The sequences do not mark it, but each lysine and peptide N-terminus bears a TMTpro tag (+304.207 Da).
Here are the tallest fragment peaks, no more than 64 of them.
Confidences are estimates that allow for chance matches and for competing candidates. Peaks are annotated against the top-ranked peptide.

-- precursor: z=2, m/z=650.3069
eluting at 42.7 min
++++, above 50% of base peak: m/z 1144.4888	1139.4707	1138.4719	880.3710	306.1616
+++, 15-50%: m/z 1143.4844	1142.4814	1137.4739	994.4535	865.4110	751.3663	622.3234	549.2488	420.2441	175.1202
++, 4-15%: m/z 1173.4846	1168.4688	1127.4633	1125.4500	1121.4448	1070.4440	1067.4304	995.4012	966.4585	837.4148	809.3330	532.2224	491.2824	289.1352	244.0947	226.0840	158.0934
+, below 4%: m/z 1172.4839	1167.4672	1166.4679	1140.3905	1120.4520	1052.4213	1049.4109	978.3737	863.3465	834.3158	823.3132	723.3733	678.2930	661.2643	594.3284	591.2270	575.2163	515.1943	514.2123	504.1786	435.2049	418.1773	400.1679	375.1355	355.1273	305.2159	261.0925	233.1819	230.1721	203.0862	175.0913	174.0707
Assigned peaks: y1 = 175.1202 | y2 = 306.1616 | y3 = 435.2049 | y4 = 549.2488 | y5 = 678.2930 | y6 = 809.3330 | y7 = 880.3710 | b1 = 420.2441 | b2 = 491.2824 | b3 = 622.3234 | b4 = 751.3663 | b5 = 865.4110 | b6 = 994.4535 | y1-17 = 158.0934 | y2-17 = 289.1352 | y3-17 = 418.1773 | y4-17 = 532.2224 | y5-17 = 661.2643 | y7-17 = 863.3465 | a3 = 594.3284 | a4 = 723.3733 | a5 = 837.4148 | a6 = 966.4585 | int AM-28 = 175.0913 | int AM = 203.0862 | int EN-18 = 226.0840 | int EN = 244.0947 | int ME = 261.0925 | int MEN = 375.1355 | int MENE = 504.1786 | intact tag = 305.2159
Ranked matches:
1. DAMENEMR, probability 0.99
Modifications: only the fixed ones | Precursor error: +5.6 ppm | Matched intensity: 51% | Backbone bonds with an ion: 7 of 7 | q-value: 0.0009 | Source protein: MICOS complex subunit Mic60 (Immt, Q8CAQ8) | Precursor neutral mass: 1298.599 Da

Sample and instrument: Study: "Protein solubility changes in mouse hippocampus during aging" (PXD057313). The sample was prepared from Mus musculus. The sample: run type: fraction series; material: hippocampus; fraction: 12. Protein digestion was performed with trypsin. The instrument in this experiment was Orbitrap Exploris 480; ions were fragmented by HCD.